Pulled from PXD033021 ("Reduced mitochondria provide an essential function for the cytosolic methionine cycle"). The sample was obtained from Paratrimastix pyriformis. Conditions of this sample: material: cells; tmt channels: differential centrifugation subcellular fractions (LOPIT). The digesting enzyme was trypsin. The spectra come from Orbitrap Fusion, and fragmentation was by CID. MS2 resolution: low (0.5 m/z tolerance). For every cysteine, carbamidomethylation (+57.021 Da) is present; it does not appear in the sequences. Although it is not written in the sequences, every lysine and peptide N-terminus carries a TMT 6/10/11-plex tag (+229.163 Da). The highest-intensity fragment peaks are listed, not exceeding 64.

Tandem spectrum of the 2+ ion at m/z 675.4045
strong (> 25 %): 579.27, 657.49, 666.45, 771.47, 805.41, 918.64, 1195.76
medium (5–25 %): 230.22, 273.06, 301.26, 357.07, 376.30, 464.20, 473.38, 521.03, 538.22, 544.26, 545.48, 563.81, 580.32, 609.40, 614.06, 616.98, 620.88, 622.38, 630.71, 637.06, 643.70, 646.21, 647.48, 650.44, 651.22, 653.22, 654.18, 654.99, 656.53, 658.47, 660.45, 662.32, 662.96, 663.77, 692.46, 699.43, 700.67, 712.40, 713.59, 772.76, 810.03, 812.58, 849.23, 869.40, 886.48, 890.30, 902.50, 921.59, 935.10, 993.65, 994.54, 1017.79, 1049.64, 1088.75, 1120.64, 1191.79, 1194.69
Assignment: AYDLLLVASR, probability 99%
Monoisotopic mass: 1348.7917 Da | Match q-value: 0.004 | From protein: N-alpha-acetyltransferase 25 (PAPYR_5013, A0ABQ8UIZ6) | Location: 651-660 | Organism: Paratrimastix pyriformis | Observed mass: 1348.794 Da | Order not fixed by the main ion series: S9-R10
Fragment assignments: 579.27 [b3], 771.47 [y7], 666.45 [prec-H2O^2], 805.41 [b5], 918.64 [b6], 1017.79 [b7], 1049.64 [y9], 692.46 [b4], 301.26 [b1], 580.32 [b3 M+1], 886.48 [y8], 545.48 [y5], 464.20 [b2], 1088.75 [b8]